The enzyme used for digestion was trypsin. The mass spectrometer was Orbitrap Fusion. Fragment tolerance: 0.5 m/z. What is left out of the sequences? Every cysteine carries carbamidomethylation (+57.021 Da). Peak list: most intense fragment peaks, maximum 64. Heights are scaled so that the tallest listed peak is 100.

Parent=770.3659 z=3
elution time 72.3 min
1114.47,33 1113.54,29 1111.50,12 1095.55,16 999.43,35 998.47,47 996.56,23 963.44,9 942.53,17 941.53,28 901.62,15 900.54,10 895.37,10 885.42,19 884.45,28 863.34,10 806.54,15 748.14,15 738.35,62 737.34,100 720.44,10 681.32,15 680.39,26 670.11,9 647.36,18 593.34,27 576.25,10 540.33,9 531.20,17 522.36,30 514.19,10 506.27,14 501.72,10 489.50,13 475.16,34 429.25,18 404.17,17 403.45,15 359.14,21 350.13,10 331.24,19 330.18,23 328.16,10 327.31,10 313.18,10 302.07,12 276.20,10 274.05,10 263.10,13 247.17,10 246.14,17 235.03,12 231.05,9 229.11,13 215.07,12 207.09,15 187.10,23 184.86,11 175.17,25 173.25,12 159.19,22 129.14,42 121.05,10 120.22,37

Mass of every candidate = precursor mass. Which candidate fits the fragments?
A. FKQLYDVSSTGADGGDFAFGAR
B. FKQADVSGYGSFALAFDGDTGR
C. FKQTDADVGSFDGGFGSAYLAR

C
How many b and y ions match? 7 for A, 6 for B and 15 for C.

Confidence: high, 98%
Peak identities:
immonium F: 120.22
y1: 175.17
y2-NH3: 229.11
y2: 246.14
b2: 276.20
y3: 359.14
b3 or b7^2+: 404.17
y4: 522.36
y5: 593.34
b12-H2O^2+: 647.36
y6: 680.39
y6 isotope: 681.32
y7: 737.34
y7 isotope: 738.35
b16-H2O^2+ or b7: 806.54
y8: 884.45
y8 isotope: 885.42
y9: 941.53
y9 isotope: 942.53
y10: 998.47
y10 isotope: 999.43
y11-H2O: 1095.55
y11: 1113.54